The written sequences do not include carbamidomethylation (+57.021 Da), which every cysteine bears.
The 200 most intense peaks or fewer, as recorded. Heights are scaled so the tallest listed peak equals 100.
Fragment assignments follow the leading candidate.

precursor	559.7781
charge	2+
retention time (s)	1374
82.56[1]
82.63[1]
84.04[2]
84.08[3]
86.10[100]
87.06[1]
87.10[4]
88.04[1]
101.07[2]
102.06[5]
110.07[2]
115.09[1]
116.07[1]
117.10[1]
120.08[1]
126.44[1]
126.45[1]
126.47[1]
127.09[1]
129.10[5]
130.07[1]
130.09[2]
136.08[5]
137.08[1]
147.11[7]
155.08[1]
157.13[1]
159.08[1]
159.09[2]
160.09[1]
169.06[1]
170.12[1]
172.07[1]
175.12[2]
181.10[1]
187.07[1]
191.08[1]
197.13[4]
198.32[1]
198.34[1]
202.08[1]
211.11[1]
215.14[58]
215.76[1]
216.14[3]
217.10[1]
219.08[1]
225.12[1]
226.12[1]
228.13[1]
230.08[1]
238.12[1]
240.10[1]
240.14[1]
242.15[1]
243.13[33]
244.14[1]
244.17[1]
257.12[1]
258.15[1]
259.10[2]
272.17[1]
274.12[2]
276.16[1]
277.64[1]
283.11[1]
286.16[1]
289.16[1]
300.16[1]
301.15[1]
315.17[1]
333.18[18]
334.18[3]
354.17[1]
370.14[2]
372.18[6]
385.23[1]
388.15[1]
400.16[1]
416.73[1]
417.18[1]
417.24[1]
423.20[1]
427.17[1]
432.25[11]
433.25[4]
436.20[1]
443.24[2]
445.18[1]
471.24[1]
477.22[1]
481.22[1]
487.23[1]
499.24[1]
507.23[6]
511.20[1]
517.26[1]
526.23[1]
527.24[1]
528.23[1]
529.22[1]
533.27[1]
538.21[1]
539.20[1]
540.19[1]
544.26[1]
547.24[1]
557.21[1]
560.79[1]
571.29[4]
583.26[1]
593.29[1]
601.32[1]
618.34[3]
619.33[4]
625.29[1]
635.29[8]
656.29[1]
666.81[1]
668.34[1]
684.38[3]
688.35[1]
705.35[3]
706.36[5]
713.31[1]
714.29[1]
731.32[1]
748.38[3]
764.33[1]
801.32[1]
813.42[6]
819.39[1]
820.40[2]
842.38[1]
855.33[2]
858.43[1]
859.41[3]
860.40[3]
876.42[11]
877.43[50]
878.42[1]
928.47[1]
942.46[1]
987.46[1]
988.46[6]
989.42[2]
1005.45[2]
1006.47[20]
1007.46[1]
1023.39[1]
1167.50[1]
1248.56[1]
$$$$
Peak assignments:
immonium E-H2O 84.04
immonium K-NH3 84.08
immonium L/I 86.10
immonium N 87.06
immonium L/I isotope 87.10
immonium E 102.06
y1-H2O+ 129.10
y1-NH3+ 130.09
y1+ 147.11
int. EG-CO 159.08
immonium W 159.09
immonium W isotope 160.09
int. EG-H2O 169.06
int. GN 172.07
int. EG 187.07
int. NS 202.08
a2+ 215.14
a2+ isotope 216.14
b2-H2O+ 225.12
b2+ 243.13
b2+ isotope 244.14
y2-H2O+ 258.15
int. SW 274.12
y2+ 276.16
int. WV 286.16
b3+ 300.16
y5-NH3++ 301.15
y3-H2O+ 315.17
y3+ 333.18
y3+ isotope 334.18
int. EGNS 388.15
y4+ 432.25
y4+ isotope 433.25
int. GNSW 445.18
int. NSWV 487.23
y6+ 705.35
y7+ 819.39
y8-NH3+ 859.41
y8+ 876.42
y9-H2O+ 987.46
y9+ 1005.45
Rank 1: IEGNSWVGEK
Confidence in the match: almost certain
PTMs: none
Molecular formula: C49H75N13O17
Error: +1.1 ppm
Explained intensity: 59%
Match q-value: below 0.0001
Protein: Succinate dehydrogenase assembly factor 3 (SMACR_04872, A0A8S8ZXZ1)
Protein's organism: Sordaria macrospora
Measured neutral mass: 1117.542 Da
Stretches of unproven order: S5-W6

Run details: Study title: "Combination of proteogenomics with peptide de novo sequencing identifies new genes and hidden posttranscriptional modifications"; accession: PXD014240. Species: Sordaria macrospora. The sample: strain: R19027 (wild type); genotype: wild type; genome: PRJNA391581; material: mycelium; time: 7 days; medium: BMM liquid medium; method: trypsin digestion, pH 8. Protease used: trypsin.